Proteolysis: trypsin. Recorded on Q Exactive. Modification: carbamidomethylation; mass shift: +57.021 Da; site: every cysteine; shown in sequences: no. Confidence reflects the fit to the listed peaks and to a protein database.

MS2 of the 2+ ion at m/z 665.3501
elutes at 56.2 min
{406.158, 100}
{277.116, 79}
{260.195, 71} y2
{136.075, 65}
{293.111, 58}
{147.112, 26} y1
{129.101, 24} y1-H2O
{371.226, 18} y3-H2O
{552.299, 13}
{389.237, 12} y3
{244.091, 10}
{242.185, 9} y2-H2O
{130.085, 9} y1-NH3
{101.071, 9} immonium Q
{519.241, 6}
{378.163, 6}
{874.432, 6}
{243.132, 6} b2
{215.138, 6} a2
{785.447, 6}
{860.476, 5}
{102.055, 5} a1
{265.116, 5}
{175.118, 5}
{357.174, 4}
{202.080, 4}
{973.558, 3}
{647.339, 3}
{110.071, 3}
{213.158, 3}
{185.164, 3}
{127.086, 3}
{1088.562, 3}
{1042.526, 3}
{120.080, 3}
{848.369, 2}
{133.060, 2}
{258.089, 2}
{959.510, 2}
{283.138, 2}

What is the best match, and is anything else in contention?
ELQLEAQEELK - 99%

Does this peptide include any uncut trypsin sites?
No site was missed.